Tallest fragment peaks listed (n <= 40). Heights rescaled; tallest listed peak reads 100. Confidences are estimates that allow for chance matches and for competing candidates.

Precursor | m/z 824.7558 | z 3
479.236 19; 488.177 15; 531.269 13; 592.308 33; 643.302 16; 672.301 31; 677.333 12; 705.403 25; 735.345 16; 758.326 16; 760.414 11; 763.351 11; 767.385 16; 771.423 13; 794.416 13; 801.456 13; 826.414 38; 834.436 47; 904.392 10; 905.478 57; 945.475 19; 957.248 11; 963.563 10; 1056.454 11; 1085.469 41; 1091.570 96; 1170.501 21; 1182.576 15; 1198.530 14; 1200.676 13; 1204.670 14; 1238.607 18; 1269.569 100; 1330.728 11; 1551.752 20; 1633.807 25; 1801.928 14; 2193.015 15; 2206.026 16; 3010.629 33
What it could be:
* LAPANGM[+15.9949]PTGENVISVAELINAM[+15.9949]K - 0.90
Modified residues: oxidation on M7 and oxidation on M23
Chemical formula: C105H178N28O36S2
Theoretical neutral mass: 2471.2400 Da
Precursor mass error: +2.3 ppm
Protein: Mitochondrial proton/calcium exchanger protein (LETM1, O95202)
Species: Homo sapiens
Observed mass: 2471.246 Da
Marked peaks:
| m/z | ion |
|---|---|
| 479.24 | y4 |
| 592.31 | y5 |
| 705.40 | y6 |
| 834.44 | y7 |
| 905.48 | y8 |
| 1091.57 | y10 |
| 1204.67 | y11 |
| 1801.93 | y17 |

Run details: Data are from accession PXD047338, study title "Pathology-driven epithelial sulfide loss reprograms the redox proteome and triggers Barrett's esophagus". The biological material was derived from Homo sapiens. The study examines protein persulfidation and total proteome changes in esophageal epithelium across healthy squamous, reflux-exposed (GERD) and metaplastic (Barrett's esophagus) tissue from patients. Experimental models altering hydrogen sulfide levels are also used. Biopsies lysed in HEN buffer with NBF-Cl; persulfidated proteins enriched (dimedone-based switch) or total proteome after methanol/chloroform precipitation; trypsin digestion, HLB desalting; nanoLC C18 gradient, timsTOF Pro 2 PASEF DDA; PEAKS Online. Sample conditions: material: esophageal biopsy. Proteins were proteolysed with trypsin. Analysis was carried out on timsTOF Pro 2.